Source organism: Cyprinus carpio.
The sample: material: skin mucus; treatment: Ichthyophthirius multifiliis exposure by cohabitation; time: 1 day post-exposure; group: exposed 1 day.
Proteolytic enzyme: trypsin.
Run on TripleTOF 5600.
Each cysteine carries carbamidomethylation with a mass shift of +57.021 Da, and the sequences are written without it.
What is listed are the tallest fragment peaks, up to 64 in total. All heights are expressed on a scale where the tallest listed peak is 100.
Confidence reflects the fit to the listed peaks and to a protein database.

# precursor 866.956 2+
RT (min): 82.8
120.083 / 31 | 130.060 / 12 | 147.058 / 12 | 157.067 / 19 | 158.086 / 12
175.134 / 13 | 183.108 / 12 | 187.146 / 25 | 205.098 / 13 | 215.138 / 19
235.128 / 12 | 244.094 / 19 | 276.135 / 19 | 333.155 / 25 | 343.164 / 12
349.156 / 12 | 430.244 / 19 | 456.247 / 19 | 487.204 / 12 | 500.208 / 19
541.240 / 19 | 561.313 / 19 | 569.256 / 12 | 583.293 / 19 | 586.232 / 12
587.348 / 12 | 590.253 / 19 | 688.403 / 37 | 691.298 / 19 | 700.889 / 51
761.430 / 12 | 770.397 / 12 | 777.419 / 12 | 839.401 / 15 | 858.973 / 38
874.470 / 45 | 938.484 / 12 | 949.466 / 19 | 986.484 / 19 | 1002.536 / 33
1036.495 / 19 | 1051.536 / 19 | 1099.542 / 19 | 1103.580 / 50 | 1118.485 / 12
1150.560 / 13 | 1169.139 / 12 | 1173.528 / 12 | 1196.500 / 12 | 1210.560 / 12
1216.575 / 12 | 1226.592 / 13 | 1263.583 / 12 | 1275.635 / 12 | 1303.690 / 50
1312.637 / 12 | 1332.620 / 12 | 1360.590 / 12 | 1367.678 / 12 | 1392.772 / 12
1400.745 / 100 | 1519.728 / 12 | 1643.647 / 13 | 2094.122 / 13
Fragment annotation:
120.083	immonium F
205.098	b2+
333.155	b3+
500.208	b5-NH3+
587.348	y5+
688.403	y6+
700.889	y12++
874.470	y7+
1002.536	y8+
1103.580	y9+
1303.690	y11+
1400.745	y12+
Candidate peptides:
1. FGQPSLTQWTAVLER [99%]
PTMs: none
Elemental formula: C79H121N21O23
Calculated mass: 1731.8944 Da
Share of listed intensity explained: 37%
Bonds covered: 8 of 14
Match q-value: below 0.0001
Neutral mass: 1731.897 Da
Residues whose order the peaks leave open: F1-G2, S5-L6, A11-R15